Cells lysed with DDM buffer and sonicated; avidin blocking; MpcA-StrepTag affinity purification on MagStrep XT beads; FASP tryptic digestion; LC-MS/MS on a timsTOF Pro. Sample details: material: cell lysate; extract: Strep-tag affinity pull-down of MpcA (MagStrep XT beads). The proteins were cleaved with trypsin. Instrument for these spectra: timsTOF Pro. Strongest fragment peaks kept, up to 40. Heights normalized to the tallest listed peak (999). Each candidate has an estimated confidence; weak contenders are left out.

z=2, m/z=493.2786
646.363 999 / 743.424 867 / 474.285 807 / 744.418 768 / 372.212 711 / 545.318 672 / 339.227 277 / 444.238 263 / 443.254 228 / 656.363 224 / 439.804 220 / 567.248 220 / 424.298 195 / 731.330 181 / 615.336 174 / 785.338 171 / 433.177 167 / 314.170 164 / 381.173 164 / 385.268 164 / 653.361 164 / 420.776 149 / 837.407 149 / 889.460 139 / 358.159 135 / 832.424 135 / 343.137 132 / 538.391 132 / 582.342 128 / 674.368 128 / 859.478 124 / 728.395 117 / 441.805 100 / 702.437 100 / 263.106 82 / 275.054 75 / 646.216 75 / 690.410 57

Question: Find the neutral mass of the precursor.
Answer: The value is 984.543 Da, the product of (m/z − 1.00728) and 2.

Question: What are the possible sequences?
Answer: IEPTAWIR
Reliability: firm, 99%

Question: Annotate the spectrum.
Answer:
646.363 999 y5 / 743.424 867 y6 / 474.285 807 y3 / 744.418 768 ? / 372.212 711 y6++ / 545.318 672 y4 / 339.227 277 ? / 444.238 263 ? / 443.254 228 ? / 656.363 224 ? / 439.804 220 ? / 567.248 220 ? / 424.298 195 ? / 731.330 181 ? / 615.336 174 ? / 785.338 171 ? / 433.177 167 ? / 314.170 164 ? / 381.173 164 ? / 385.268 164 ? / 653.361 164 ? / 420.776 149 ? / 837.407 149 ? / 889.460 139 ? / 358.159 135 ? / 832.424 135 ? / 343.137 132 ? / 538.391 132 ? / 582.342 128 ? / 674.368 128 ? / 859.478 124 ? / 728.395 117 ? / 441.805 100 ? / 702.437 100 ? / 263.106 82 ? / 275.054 75 ? / 646.216 75 ? / 690.410 57 ?

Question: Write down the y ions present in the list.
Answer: y3, y4, y5 and y6.

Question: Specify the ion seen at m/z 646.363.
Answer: m/z 646.363 is identified as y5, representing the last 5 residues (TAWIR), charge 1+.